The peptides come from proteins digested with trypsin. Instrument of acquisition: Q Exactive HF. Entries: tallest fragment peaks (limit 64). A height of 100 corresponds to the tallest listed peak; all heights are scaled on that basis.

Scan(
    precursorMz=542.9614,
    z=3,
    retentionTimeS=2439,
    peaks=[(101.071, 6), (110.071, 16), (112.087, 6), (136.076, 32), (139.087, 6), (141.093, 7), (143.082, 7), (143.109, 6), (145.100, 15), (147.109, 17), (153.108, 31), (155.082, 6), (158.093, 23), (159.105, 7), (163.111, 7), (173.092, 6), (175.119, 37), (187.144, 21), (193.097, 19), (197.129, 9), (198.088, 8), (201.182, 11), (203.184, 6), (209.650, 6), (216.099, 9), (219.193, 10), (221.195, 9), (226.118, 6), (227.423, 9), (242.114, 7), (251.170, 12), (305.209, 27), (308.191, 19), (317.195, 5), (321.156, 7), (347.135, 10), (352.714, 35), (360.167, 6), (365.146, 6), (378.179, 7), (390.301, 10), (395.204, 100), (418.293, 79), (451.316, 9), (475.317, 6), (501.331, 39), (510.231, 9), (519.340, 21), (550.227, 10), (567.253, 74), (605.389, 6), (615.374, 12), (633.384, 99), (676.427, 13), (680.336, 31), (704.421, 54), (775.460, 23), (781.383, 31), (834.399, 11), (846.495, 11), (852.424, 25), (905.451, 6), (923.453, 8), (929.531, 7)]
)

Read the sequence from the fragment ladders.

At charge 3+, a precursor m/z of 542.9614 gives a neutral mass of 1625.862 Da.

y series, C-terminal residue first, counted from water plus a proton (19.018):
y1 175.119: +156.101 = R
y3 395.204: +220.085 = a gap that could be G + Y
y4 510.231: +115.027 = D
y5 567.253: +57.022 = G
y6 680.336: +113.083 = L/I
y7 781.383: +101.047 = T
y8 852.424: +71.041 = A
y9 923.453: +71.029 = A
The last y ion falls 703.42 short of MH+, which corresponds to a gap, not read here

From the N-terminus, the b series, with one proton (1.007) as its origin:
b1 418.293: +417.286 = L/I with the terminal +304.21
b2 519.340: +101.047 = T
b3 633.384: +114.044 = N
b4 704.421: +71.037 = A
b5 775.460: +71.039 = A
b6 846.495: +71.035 = A

The steps fix (itraq8)-LTNAAATLGD[gap 220.085]R, where a mass stands for residues that they leave open. L is written for L/I.

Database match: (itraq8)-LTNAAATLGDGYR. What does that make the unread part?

Gap 220.085 -> GY (220.085)
Its calculated mass is 1625.868 Da, and the precursor gives 1625.862.

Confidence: 99%
Matched peaks: 112.087 = immonium R-NH3 | 136.076 = immonium Y | 143.082 = int AA | 155.082 = int AT-H2O | 158.093 = y1-NH3 | 173.092 = int AT | 175.119 = y1 | 198.088 = int TN-H2O | 216.099 = int TN | 321.156 = y2-NH3 | 378.179 = y3-NH3 | 390.301 = a1 | 395.204 = y3 | 418.293 = b1 | 501.331 = b2-H2O | 510.231 = y4 | 519.340 = b2 | 550.227 = y5-NH3 | 567.253 = y5 | 605.389 = a3 | 615.374 = b3-H2O | 633.384 = b3 | 676.427 = a4 | 680.336 = y6 | 704.421 = b4 | 775.460 = b5 | 781.383 = y7 | 834.399 = y8-H2O | 846.495 = b6 | 852.424 = y8 | 905.451 = y9-H2O | 923.453 = y9 | 929.531 = b7-H2O